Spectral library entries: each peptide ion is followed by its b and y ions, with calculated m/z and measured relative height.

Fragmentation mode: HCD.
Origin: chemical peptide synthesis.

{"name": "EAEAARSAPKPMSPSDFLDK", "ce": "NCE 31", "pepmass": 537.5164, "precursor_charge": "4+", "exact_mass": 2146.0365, "x": [147.113, 201.087, 261.650, 262.140, 375.224, 411.206, 454.564, 522.292, 554.791, 559.287, 568.768, 582.966, 606.645, 620.311, 632.816, 637.319, 649.660, 673.339, 681.342, 724.351, 760.377, 821.404, 908.436, 1039.476, 1136.529], "y": [64, 25, 5, 65, 47, 100, 5, 69, 13, 8, 58, 36, 73, 8, 13, 92, 54, 30, 12, 82, 6, 84, 40, 11, 36], "ion": ["y(1)", "b(2)", "y(4)^2", "y(2)", "y(3)", "y(7)^2", "y(12)^3", "y(4)", "b(11)^2", "y(15)^3", "y(10)^2", "y(16)^3", "y(17)^3", "b(12)^2", "y(11)^2", "y(5)", "y(18)^3", "y(19)^3", "y(12)^2", "y(6)", "y(14)^2", "y(7)", "y(8)", "y(9)", "y(10)"]}

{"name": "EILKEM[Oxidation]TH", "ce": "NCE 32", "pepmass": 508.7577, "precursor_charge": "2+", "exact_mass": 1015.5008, "x": [156.077, 243.134, 257.124, 331.152, 387.694, 404.160, 444.236, 533.202, 613.356, 661.297, 774.381], "y": [100, 62, 16, 22, 61, 13, 12, 55, 6, 72, 92], "ion": ["y(1)", "b(2)", "y(2)", "y(5)^2", "y(6)^2", "y(3)", "y(7)^2", "y(4)", "b(5)", "y(5)", "y(6)"]}

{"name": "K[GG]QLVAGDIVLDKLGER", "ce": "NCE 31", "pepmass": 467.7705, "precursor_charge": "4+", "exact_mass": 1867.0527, "x": [175.119, 186.106, 242.648, 301.685, 327.700, 359.198, 361.183, 371.204, 415.740, 465.274, 470.267, 474.267, 484.288, 521.816, 522.307, 579.330, 583.356, 602.362, 607.841, 643.359, 654.393, 692.893, 717.389, 749.435, 826.442, 830.473, 929.541, 939.526, 1042.625, 1214.674], "y": [9, 1, 3, 4, 2, 8, 14, 33, 27, 46, 3, 17, 72, 24, 17, 18, 22, 22, 58, 100, 5, 23, 38, 4, 11, 45, 28, 3, 4, 2], "ion": ["y(1)", "b(2)^2", "b(3)^2", "y(5)^2", "b(5)^2", "y(6)^2", "y(3)", "b(2)", "y(7)^2", "y(8)^2", "b(8)^2", "y(4)", "b(3)", "y(9)^2", "b(14)^3", "y(10)^2", "b(4)", "y(5)", "y(11)^2", "y(12)^2", "b(5)", "y(13)^2", "y(6)", "y(14)^2", "b(7)", "y(7)", "y(8)", "b(8)", "y(9)", "y(11)"]}

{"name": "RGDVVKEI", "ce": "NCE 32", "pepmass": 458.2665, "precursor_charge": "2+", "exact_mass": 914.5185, "x": [132.102, 214.130, 261.145, 329.157, 389.239, 392.719, 428.225, 527.294, 655.389, 784.431], "y": [12, 2, 3, 28, 7, 67, 40, 100, 62, 9], "ion": ["y(1)", "b(2)", "y(2)", "b(3)", "y(3)", "b(7)^2", "b(4)", "b(5)", "b(6)", "b(7)"]}

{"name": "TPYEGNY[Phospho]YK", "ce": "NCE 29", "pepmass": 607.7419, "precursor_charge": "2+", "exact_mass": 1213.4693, "x": [147.113, 199.108, 310.176, 362.171, 491.214, 508.692, 553.206, 557.218, 667.249, 724.270, 853.313, 905.308, 1016.376, 1068.371, 1113.429], "y": [5, 15, 4, 8, 7, 11, 5, 100, 4, 49, 24, 3, 58, 2, 7], "ion": ["y(1)", "b(2)", "y(2)", "b(3)", "b(4)", "y(7)^2", "y(3)", "y(8)^2", "y(4)", "y(5)", "y(6)", "b(7)", "y(7)", "b(8)", "y(8)"]}

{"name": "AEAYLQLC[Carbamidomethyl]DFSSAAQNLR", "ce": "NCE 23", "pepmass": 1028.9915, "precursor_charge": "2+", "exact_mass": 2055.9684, "x": [175.119, 201.087, 272.124, 288.203, 402.246, 435.187, 530.305, 548.271, 601.342, 672.379, 676.330, 755.359, 759.411, 789.414, 811.901, 846.443, 893.433, 928.952, 949.445, 993.511, 1064.472, 1108.538, 1211.540, 1268.569, 1298.572, 1381.653, 1385.604, 1456.641, 1509.711, 1527.678, 1622.796, 1655.737, 1882.864], "y": [20, 4, 19, 13, 35, 31, 43, 46, 50, 27, 50, 13, 47, 61, 28, 58, 28, 30, 22, 30, 17, 45, 26, 100, 15, 60, 4, 10, 39, 9, 11, 5, 3], "ion": ["y(1)", "b(2)", "b(3)", "y(2)", "y(3)", "b(4)", "y(4)", "b(5)", "y(5)", "y(6)", "b(6)", "y(13)^2", "y(7)", "b(7)", "y(14)^2", "y(8)", "y(15)^2", "y(16)^2", "b(8)", "y(9)", "b(9)", "y(10)", "b(10)", "y(11)", "b(11)", "y(12)", "b(12)", "b(13)", "y(13)", "b(14)", "y(14)", "b(15)", "b(17)"]}

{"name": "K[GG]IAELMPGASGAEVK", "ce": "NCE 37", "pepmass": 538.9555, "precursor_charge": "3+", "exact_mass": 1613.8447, "x": [147.113, 246.181, 356.229, 375.224, 408.217, 427.266, 446.261, 503.282, 556.309, 590.314, 661.352, 669.393, 718.373, 800.433, 815.426, 946.466], "y": [27, 32, 10, 6, 61, 10, 8, 21, 30, 37, 29, 62, 100, 17, 99, 2], "ion": ["y(1)", "y(2)", "b(2)", "y(3)", "y(9)^2", "b(3)", "y(4)", "y(5)", "b(4)", "y(6)", "y(7)", "b(5)", "y(8)", "b(6)", "y(9)", "y(10)"]}

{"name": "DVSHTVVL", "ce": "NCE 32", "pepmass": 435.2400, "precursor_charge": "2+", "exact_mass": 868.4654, "x": [132.102, 215.103, 231.170, 439.194, 540.241, 639.310, 738.378], "y": [100, 9, 22, 28, 93, 64, 14], "ion": ["y(1)", "b(2)", "y(2)", "b(4)", "b(5)", "b(6)", "b(7)"]}

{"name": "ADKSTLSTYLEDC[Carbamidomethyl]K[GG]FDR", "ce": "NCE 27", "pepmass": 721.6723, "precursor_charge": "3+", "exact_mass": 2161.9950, "x": [175.119, 187.071, 290.146, 315.166, 402.198, 420.195, 437.214, 477.709, 484.240, 503.246, 542.230, 598.772, 616.330, 679.352, 680.304, 703.362, 730.827, 774.343, 804.410, 830.885, 839.383, 881.409, 924.925, 937.435, 954.410, 967.473, 988.973, 1080.557, 1083.452, 1196.536, 1209.600, 1324.627, 1359.600], "y": [24, 6, 14, 6, 6, 15, 28, 17, 4, 7, 16, 27, 14, 25, 11, 13, 9, 14, 37, 6, 33, 7, 17, 6, 87, 42, 5, 12, 100, 40, 5, 5, 12], "ion": ["y(1)", "b(2)", "y(2)", "b(3)", "b(4)", "y(5)^2", "y(3)", "y(6)^2", "b(9)^2", "b(5)", "y(7)^2", "y(8)^2", "b(6)", "y(4)", "y(9)^2", "b(7)", "y(10)^2", "y(11)^2", "b(8)", "y(12)^2", "y(5)", "y(13)^2", "y(14)^2", "b(15)^2", "y(6)", "b(9)", "y(15)^2", "b(10)", "y(7)", "y(8)", "b(11)", "b(12)", "y(9)"]}

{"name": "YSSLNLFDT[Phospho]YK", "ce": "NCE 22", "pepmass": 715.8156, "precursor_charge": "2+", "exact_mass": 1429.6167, "x": [147.113, 251.103, 310.176, 338.135, 565.262, 590.768, 606.217, 678.346, 753.286, 866.370, 940.441, 980.412, 1093.497, 1180.529, 1267.561], "y": [13, 65, 12, 14, 16, 20, 24, 14, 89, 39, 10, 90, 30, 100, 28], "ion": ["y(1)", "b(2)", "y(2)", "b(3)", "b(5)", "y(9)^2", "y(4)", "b(6)", "y(5)", "y(6)", "b(8)", "y(7)", "y(8)", "y(9)", "y(10)"]}

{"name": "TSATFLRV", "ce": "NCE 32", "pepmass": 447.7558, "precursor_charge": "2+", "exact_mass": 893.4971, "x": [189.087, 260.124, 267.674, 274.187, 318.197, 361.172, 387.271, 534.340, 635.388, 706.425, 793.457], "y": [30, 5, 1, 6, 3, 2, 19, 43, 73, 100, 36], "ion": ["b(2)", "b(3)", "y(4)^2", "y(2)", "y(5)^2", "b(4)", "y(3)", "y(4)", "y(5)", "y(6)", "y(7)"]}